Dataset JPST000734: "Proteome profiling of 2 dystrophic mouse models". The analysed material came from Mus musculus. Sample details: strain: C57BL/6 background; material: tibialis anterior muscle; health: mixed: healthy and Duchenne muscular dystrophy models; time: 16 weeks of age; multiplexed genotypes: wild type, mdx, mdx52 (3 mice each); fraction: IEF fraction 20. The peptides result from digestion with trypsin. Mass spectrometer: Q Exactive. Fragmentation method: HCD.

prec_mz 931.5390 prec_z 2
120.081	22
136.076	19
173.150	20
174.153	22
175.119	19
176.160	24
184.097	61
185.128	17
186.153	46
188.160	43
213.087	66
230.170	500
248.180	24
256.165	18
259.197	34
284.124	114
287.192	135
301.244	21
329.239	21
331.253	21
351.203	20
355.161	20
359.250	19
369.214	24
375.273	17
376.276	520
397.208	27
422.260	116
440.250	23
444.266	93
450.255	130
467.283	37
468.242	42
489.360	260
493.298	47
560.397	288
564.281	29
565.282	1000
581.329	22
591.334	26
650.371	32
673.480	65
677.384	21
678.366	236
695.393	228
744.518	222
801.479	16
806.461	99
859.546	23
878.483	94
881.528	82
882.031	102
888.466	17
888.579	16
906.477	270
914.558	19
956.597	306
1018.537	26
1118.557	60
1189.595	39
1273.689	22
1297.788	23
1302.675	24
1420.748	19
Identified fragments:
136.076 → imm. Y
185.128 → internal AI
213.087 → internal PD
230.170 → intact tag
256.165 → internal AIA
259.197 → a1
284.124 → internal PDA
287.192 → b1
359.250 → y1-NH3
376.276 → y1
397.208 → internal PDAI
422.260 → a2
450.255 → b2
468.242 → internal PDAIA
489.360 → y2
560.397 → y3
565.282 → b3
581.329 → internal PDAIAI
650.371 → a4
673.480 → y4
678.366 → b4
744.518 → y5
859.546 → y6
878.483 → a5
888.466 → b5-H2O
906.477 → b5
956.597 → y7
1118.557 → b7
1189.595 → b8
1297.788 → y9
1302.675 → b9
Leading candidate: [TMT6plex]-GYDLK[Succinyl]PDAIAIK[TMT6plex]
Certainty: 0.90
Could also be: none close
Modifications: a TMT 6/10/11-plex tag on the N-terminus, succinylation on K5 and a TMT 6/10/11-plex tag on K12
Molecular formula: C80[13C]8H142N16[15N]2O25
Theoretical neutral mass: 1861.0603 Da
Explained intensity: 78%
Bond coverage: 11 of 11
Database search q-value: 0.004
Precursor neutral mass: 1861.063 Da